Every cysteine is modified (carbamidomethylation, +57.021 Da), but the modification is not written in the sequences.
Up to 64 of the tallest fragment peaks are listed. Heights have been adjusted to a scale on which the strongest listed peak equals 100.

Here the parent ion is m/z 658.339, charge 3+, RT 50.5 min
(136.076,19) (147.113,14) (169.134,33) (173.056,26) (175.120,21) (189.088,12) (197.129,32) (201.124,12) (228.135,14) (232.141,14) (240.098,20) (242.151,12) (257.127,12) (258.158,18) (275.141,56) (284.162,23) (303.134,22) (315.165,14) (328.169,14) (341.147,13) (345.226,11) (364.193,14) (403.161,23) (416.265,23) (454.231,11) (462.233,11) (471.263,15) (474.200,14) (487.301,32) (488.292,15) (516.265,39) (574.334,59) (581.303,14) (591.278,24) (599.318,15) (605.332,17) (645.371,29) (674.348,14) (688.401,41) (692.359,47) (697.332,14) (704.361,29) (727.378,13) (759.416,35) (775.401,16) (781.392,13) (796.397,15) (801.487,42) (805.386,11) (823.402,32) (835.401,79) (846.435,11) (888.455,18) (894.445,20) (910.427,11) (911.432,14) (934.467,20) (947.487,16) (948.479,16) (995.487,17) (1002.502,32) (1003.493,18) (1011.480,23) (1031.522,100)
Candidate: STISNLQNINENASAALGR (very high)
Monoisotopic mass: 1971.9974 Da; Matched intensity: 24%; Backbone bonds with an ion: 11 of 18; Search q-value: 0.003; Residues whose order the peaks leave open: S1-T2, I3-I9
Fragment ions:
175.120 y1
189.088 b2
232.141 y2
242.151 internal ALG
284.162 b3-H2O
315.165 internal ISN
345.226 y3
416.265 y4
487.301 y5
574.334 y6
645.371 y7
727.378 y14-NH3++
759.416 y8
888.455 y9
1002.502 y10

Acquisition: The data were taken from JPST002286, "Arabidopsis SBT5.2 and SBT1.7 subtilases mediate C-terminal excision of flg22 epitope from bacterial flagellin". Conditions of this sample: organism: Arabidopsis thaliana; strain: Columbia; material: submerged culture medium; genotype: wild type; medium: B5 liquid medium with 1% sucrose; extract: Lys-C/trypsin digest. Digestion enzyme: trypsin. Spectra were acquired by HCD fragmentation; the instrument was Q Exactive.